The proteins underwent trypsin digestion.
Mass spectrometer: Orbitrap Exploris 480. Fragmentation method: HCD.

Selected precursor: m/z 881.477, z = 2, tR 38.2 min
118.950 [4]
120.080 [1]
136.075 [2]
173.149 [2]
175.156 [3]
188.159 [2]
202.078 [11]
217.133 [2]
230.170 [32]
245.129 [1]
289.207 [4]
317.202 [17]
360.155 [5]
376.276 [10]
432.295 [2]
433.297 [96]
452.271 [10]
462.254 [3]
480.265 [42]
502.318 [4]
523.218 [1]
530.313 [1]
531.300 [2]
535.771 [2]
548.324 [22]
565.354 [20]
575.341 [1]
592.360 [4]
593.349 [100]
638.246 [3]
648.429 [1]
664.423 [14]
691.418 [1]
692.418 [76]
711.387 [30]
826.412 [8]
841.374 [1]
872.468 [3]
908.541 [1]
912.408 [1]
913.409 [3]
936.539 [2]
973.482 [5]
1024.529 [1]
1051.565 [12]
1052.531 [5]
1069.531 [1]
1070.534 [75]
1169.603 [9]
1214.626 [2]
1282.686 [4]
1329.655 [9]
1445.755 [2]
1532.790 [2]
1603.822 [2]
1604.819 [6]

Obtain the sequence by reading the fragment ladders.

Neutral mass 1760.939 Da (precursor m/z 881.477, 2+).

y-ion series, C-terminus onward, starting at 19.018 (water plus a proton):
y1 376.276: +357.258 = K(+229.16)
y2 433.297: +57.021 = G
y3 548.324: +115.027 = possibly D
y4 711.387: +163.063 = Y
y5 826.412: +115.025 = D
y6 973.482: +147.070 = F
y7 1070.534: +97.052 = P
y8 1169.603: +99.069 = V
y9 1282.686: +113.083 = L/I
y10 1445.755: +163.069 = Y
How far from the last y ion to MH+? 316.19 = S with the terminal +229.16

b ions in order from the N-terminus, measured from a proton (1.007):
b1 317.202: +316.195 = S with the terminal +229.16
b2 480.265: +163.063 = Y
b3 593.349: +113.084 = L/I
b4 692.418: +99.069 = V
b6 936.539: +244.121 = a gap that could be F + P, or L/I + M
b7 1051.565: +115.026 = D
b8 1214.626: +163.061 = Y
b9 1329.655: +115.029 = possibly D
Gap between the last b ion and the whole peptide (MH+, less water): 414.28 = a gap that could be G + K(+229.16)

Putting the steps together: [TMT6plex]-SYLVPFDY(115.029 Da)GK[TMT6plex]. This is not a full sequence. Leu and Ile weigh the same, so both are written L.

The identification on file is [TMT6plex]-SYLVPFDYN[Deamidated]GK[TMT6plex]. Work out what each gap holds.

- N[Deamidated]: calculated 115.027, observed 115.029
Total: 1760.939 Da calculated, 1760.939 Da from the precursor.

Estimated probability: 0.99
Peak labels:
mz,ion
376.276,y1
433.297,y2
548.324,y3
711.387,y4
826.412,y5
973.482,y6
1070.534,y7
535.771,y7++
1169.603,y8
1282.686,y9
1445.755,y10
317.202,b1
480.265,b2
593.349,b3
692.418,b4
936.539,b6
1051.565,b7
1214.626,b8
1329.655,b9
530.313,y3-H2O
531.300,y3-NH3
1052.531,y7-H2O
462.254,b2-H2O
575.341,b3-H2O
289.207,a1
452.271,a2
565.354,a3
664.423,a4
908.541,a6
872.468,precursor-H2O++
217.133,int(PF-CO)
245.129,int(PF)
360.155,int(PFD)
523.218,int(PFDY)
638.246,int(PFDYN[Deamidated])
120.080,F immonium
136.075,Y immonium
230.170,tag ion